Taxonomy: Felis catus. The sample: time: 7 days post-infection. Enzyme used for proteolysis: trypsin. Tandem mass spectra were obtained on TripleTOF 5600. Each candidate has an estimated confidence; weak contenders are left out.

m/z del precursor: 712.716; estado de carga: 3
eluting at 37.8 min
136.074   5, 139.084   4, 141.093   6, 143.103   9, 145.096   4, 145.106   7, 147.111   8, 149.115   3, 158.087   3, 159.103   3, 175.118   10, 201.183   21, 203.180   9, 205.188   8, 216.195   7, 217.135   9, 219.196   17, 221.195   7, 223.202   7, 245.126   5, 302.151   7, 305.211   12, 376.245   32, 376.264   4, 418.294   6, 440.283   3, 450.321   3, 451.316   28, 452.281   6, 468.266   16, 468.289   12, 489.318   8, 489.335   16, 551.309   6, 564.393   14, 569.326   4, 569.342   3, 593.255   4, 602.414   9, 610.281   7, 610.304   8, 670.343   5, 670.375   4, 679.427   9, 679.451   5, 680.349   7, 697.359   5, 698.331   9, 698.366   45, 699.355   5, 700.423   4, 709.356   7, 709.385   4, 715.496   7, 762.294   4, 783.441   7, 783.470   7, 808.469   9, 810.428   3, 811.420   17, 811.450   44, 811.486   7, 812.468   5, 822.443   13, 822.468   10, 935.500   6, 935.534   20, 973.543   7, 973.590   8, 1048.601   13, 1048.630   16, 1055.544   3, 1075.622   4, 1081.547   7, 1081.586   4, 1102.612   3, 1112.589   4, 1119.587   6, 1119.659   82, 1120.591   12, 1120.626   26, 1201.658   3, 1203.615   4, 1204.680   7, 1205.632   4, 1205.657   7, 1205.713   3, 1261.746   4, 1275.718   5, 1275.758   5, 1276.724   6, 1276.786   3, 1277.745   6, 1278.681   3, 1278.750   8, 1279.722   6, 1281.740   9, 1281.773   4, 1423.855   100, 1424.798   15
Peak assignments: 136.074 [imm Y], 305.211 [tag ion], 440.283 [a1], 451.316 [y1], 551.309 [b2-H2O], 564.393 [y2], 569.326 [b2], 670.375 [a3], 679.427 [y3], 680.349 [b3-H2O], 698.366 [b3], 808.469 [y4], 811.450 [b4], 1112.589 [b7]
Peptide matches:
  (itraq8)-YTELPFGSEEDLK(itraq8) | 99%
Molecular formula: C83[13C]14H150N20[15N]2O31
Theoretical neutral mass: 2135.1248 Da
Share of listed intensity explained: 19%
Bonds covered: 8 of 12
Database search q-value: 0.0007
From protein: Cathepsin S (CTSS, A0ABI7ZVM4)
Organism: Felis catus
Observed mass: 2135.126 Da